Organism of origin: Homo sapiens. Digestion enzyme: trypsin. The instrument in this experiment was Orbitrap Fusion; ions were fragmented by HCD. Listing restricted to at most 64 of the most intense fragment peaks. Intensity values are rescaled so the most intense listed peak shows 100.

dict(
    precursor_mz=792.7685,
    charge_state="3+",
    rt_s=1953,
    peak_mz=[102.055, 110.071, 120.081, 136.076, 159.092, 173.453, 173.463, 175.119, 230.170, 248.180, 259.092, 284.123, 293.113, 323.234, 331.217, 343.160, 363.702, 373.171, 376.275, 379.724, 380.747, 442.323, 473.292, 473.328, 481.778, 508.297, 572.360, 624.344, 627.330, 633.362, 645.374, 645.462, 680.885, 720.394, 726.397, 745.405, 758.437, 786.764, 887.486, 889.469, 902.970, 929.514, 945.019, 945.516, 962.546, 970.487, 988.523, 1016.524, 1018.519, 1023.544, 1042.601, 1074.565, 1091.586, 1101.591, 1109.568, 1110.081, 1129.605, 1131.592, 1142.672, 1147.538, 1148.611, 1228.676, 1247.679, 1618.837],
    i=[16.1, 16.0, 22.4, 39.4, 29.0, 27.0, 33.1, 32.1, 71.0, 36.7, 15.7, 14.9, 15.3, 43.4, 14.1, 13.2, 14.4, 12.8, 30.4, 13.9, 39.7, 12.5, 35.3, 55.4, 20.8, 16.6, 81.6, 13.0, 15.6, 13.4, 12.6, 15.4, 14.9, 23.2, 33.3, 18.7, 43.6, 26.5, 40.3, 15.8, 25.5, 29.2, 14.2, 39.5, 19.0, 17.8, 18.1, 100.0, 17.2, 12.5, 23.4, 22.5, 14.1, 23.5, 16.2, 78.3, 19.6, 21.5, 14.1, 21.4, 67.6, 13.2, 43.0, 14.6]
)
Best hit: [TMT6plex]-TAAVWEEIVGESN[Deamidated]DK[TMT6plex]LR, probability 95%
Mods: a TMT 6/10/11-plex tag on the N-terminus, deamidation on N13 and a TMT 6/10/11-plex tag on K15; Elemental formula: C99[13C]8H172N24[15N]2O34; Calculated monoisotopic mass: 2375.2738 Da; Precursor mass error: +4.1 ppm; Share of listed intensity explained: 59%; Cleavages seen: 13 of 16; Protein: Nucleoporin SEH1 (SEH1L, Q96EE3); Protein positions: 82-98; Taxon: Homo sapiens; Observed mass: 2375.284 Da; Stretches of unproven order: S12-N13, K15-L16
Annotation: y1 175.119, y3 645.462, y3++ 323.234, y4++ 380.747, y6 962.546, y6++ 481.778, y7 1091.586, y8 1148.611, y9 1247.679, y9++ 624.344, y10++ 680.885, y11++ 745.405, y12 1618.837, y13++ 902.970, y16++ 1023.544, b1 331.217, b3 473.292, b4 572.360, b5 758.437, b6 887.486, b7 1016.524, b8 1129.605, b9 1228.676, b16++ 1101.591, y6-NH3 945.516, y7-NH3 1074.565, y8-NH3 1131.592, a7 988.523, prec-H2O+++ 786.764, int EE 259.092, int VGES 373.171, immonium E 102.055, immonium W 159.092, whole tag 230.170